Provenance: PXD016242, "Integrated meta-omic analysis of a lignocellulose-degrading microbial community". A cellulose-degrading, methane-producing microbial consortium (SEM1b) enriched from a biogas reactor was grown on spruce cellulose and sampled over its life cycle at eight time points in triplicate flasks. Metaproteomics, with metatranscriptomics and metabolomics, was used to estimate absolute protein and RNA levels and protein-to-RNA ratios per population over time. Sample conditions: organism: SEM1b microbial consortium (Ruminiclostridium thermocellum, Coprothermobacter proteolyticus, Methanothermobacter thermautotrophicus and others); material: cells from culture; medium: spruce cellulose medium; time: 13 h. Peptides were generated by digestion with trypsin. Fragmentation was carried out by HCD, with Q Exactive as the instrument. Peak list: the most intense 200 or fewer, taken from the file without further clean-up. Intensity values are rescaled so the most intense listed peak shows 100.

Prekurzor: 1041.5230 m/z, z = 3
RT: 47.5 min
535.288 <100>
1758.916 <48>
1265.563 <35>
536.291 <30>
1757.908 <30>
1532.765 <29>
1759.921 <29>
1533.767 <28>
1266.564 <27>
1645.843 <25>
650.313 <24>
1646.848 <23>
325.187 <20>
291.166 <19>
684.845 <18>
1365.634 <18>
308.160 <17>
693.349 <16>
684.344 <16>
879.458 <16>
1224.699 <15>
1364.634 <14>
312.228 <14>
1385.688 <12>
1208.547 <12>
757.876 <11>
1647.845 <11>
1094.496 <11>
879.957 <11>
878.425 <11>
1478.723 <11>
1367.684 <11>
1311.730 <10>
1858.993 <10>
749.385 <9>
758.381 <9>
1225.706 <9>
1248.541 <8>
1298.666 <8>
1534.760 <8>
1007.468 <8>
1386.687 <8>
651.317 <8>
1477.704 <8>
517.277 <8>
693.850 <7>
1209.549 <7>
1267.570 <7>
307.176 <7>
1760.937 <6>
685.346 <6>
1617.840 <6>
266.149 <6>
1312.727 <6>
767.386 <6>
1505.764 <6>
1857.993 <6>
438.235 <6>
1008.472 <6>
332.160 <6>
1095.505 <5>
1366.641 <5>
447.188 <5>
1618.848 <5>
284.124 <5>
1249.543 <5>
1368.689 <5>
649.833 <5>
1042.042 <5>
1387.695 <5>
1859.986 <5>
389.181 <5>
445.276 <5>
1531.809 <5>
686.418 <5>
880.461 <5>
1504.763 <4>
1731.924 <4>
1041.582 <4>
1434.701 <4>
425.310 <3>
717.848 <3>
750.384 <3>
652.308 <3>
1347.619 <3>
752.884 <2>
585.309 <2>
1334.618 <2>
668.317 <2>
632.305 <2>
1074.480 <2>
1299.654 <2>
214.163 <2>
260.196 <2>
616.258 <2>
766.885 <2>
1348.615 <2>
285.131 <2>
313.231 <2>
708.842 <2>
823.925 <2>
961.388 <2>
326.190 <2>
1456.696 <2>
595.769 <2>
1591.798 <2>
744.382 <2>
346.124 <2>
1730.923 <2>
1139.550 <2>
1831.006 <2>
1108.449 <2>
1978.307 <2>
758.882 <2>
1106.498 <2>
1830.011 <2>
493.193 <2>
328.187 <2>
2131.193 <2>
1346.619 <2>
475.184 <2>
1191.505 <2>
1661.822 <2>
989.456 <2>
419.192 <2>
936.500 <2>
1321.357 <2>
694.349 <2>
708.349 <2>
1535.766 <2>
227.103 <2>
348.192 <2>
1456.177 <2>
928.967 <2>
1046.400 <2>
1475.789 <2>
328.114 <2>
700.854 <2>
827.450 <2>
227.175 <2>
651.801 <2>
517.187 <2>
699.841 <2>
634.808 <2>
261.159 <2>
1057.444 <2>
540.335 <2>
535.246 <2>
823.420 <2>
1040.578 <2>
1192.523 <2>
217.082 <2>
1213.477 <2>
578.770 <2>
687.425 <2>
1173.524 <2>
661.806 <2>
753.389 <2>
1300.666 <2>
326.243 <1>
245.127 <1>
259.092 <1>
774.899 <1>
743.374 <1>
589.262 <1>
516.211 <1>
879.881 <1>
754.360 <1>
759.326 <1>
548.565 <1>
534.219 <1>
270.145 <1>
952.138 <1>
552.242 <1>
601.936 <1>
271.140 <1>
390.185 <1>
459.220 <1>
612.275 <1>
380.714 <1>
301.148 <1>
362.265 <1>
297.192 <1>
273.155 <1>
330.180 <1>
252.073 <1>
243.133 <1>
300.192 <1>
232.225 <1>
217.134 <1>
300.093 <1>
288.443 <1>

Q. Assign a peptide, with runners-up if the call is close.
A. VLVLDESAGREESFIIVGNSEEVDPFSGK
P(correct): 0.99
Alternatives: none

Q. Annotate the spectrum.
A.
217.082 → int. ES
217.134 → int. PF-28
227.175 → int. II
245.127 → int. PF
259.092 → int. EE
261.159 → int. FI
271.140 → int. VGN
273.155 → y3-18
291.166 → y3
312.228 → b3
313.231 → b3+i
326.243 → int. LVL
328.114 → int. EES-18
328.187 → int. VLD
330.180 → int. SFI-18
332.160 → int. PFS
346.124 → int. EES
348.192 → int. SFI
389.181 → int. PFSG
390.185 → int. PFSG+i
425.310 → b4
438.235 → y4
447.188 → int. DPFS
493.193 → int. EESF
517.277 → y5-18
535.288 → y5
536.291 → y5+i
540.335 → b5
585.309 → b11(2+)
595.769 → y11-18(2+)
632.305 → y6-18
649.833 → b12(2+)
650.313 → y6
651.317 → y6+i
684.344 → b13-18(2+)
684.845 → b13-18(2+)+i
685.346 → b13-18(2+)+2i
693.349 → b13(2+)
693.850 → b13(2+)+i
694.349 → b13(2+)+2i
749.385 → y7
750.384 → y7+i
757.876 → b14-18(2+)
758.381 → b14-18(2+)+i
758.882 → b14-18(2+)+2i
766.885 → b14(2+)
823.420 → b15(2+)
823.925 → b15(2+)+i
827.450 → b8
878.425 → y8
989.456 → y9-18
1007.468 → y9
1008.472 → y9+i
1094.496 → y10
1095.505 → y10+i
1139.550 → y21-18(2+)
1191.505 → y11-17
1208.547 → y11
1209.549 → y11+i
1248.541 → y12-17
1249.543 → y12-17+i
1265.563 → y12
1266.564 → y12+i
1267.570 → y12+2i
1298.666 → b12
1346.619 → y13-18
1347.619 → y13-17
1348.615 → y13-17+i
1364.634 → y13
1365.634 → y13+i
1366.641 → y13+2i
1367.684 → b13-18
1368.689 → b13-18+i
1385.688 → b13
1386.687 → b13+i
1387.695 → b13+2i
1477.704 → y14
1504.763 → a14
1505.764 → a14+i
1532.765 → b14
1533.767 → b14+i
1534.760 → b14+2i
1535.766 → b14+3i
1617.840 → a15
1618.848 → a15+i
1645.843 → b15
1646.848 → b15+i
1647.845 → b15+2i
1730.923 → a16
1731.924 → a16+i
1758.916 → b16
1759.921 → b16+i
1760.937 → b16+2i
1830.011 → a17
1831.006 → a17+i
1857.993 → b17
1858.993 → b17+i
1859.986 → b17+2i

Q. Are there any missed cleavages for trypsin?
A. The enzyme failed to cut after R10, giving a count of 1.